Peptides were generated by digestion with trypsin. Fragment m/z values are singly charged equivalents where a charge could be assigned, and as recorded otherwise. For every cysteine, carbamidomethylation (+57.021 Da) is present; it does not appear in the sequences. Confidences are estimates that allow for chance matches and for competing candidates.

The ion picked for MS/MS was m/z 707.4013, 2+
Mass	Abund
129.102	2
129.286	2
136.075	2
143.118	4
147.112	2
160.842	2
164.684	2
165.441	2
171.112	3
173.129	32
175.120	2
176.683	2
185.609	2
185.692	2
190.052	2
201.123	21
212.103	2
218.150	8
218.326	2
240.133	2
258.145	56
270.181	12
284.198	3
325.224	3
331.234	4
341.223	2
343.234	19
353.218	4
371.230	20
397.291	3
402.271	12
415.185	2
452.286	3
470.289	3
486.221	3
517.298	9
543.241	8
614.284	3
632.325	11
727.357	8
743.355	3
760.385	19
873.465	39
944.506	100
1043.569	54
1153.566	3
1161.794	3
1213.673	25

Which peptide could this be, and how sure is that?
- SLGLVALQDDALAK [very strong, 99%]

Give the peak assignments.
y(1)-18 129.102, internal-LG-28 143.118, y(1) 147.112, internal-LG 171.112, a(2) 173.129, b(2) 201.123, y(2) 218.150, b(3)-18 240.133, b(3) 258.145, internal-GLV 270.181, internal-LGL 284.198, y(3) 331.234, a(4) 343.234, b(4)-18 353.218, b(4) 371.230, y(4) 402.271, internal-DDAL 415.185, b(5)-18 452.286, y(5) 517.298, y(6) 632.325, y(7)-17 743.355, y(7) 760.385, y(8) 873.465, y(9) 944.506, y(10) 1043.569, y(12) 1213.673

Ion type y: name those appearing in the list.
y1, y2, y3, y4, y5, y6, y7, y8, y9, y10 and y12.